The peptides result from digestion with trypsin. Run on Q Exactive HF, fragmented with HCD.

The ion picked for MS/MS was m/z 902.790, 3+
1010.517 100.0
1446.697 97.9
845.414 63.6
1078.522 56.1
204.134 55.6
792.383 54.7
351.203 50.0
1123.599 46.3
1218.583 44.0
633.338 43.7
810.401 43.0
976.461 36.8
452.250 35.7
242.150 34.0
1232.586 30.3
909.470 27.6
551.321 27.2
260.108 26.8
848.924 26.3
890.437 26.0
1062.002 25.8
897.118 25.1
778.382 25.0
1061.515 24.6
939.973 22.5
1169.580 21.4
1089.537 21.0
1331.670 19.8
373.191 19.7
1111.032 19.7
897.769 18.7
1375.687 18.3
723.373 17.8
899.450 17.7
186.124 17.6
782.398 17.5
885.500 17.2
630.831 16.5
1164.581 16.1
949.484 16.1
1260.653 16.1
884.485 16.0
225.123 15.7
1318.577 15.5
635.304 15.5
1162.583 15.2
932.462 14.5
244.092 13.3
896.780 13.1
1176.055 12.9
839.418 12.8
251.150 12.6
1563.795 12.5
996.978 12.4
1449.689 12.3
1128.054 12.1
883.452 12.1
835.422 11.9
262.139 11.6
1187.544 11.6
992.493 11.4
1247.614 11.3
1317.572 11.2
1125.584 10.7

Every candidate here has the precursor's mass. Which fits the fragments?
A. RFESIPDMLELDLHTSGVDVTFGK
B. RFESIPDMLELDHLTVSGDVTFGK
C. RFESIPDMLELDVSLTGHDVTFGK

Answer: B
Per candidate, the matched b and y ions number 20 for A, 25 for B and 16 for C.

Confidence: almost certain, 99%
Peak annotations:
186.12 y2-H2O+
204.13 y2+
251.15 internal HL
351.20 y3+
452.25 y4+
551.32 y5+
630.83 y12++
633.34 b5+
723.37 y7+
792.38 b13++
810.40 y8+
845.41 b7+
848.92 b14++
890.44 b15-H2O++
896.78 p-H2O+++
897.12 p-NH3+++
899.45 b15++
909.47 y9+
939.97 b16-H2O++
976.46 b8+
992.49 b17++
1010.52 y10+
1078.52 b19++
1089.54 b9+
1123.60 y11+
1128.05 b20++
1169.58 b21-H2O++
1218.58 b10+
1260.65 y12+
1331.67 b11+
1375.69 y13+
1446.70 b12+